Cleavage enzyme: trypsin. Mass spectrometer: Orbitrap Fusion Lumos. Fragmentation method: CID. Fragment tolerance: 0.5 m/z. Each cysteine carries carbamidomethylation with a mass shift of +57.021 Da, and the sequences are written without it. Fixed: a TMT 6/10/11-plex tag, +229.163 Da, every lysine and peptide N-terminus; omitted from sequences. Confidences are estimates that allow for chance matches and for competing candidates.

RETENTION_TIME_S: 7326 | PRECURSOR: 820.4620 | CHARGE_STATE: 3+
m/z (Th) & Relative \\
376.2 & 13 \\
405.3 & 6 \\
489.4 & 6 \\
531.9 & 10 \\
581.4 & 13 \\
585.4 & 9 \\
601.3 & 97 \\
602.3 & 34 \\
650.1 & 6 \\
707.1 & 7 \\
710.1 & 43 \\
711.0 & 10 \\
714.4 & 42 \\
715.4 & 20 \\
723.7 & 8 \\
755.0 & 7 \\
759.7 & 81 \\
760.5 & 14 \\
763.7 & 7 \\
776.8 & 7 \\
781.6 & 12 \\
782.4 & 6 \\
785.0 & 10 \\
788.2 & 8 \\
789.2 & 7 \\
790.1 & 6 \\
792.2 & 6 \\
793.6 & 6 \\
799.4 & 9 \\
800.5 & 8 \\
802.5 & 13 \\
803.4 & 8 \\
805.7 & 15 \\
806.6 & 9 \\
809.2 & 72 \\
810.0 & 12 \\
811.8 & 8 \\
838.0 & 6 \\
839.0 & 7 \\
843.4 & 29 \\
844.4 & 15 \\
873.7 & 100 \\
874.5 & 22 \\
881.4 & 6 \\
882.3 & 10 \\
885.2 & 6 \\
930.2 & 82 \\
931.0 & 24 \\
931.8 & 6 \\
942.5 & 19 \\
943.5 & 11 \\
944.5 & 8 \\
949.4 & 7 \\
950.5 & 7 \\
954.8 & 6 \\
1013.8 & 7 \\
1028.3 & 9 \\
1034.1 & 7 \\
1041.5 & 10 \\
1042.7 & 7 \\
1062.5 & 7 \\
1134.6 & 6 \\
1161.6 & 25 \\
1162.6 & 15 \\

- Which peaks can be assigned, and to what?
  405.3 = y3 +TER | 601.3 = y5 +PV | 714.4 = y6 +L | 843.4 = y7 +E | 942.5 = y8 +V | 1041.5 = y9 +V | 802.5 = b5 | 949.4 = b6 +F | 1062.5 = b7 +L | 531.9 = b7++ | 1161.6 = b8 +V | 581.4 = b8++ | 710.1 = b10++ +QE | 759.7 = b11++ +V | 809.2 = b12++ +V | 873.7 = b13++ +E | 930.2 = b14++ +L | 1028.3 = b16++ +PV | 715.4 = y6 M+1 | 803.4 = b5 M+1 | 844.4 = y7 M+1 | 943.5 = y8 M+1 | 1042.7 = y9 M+1 | 1162.6 = b8 M+1

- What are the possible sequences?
  IMQEAFLVQEVVELPVTER
Posterior probability: 99%
Could also be: none in contention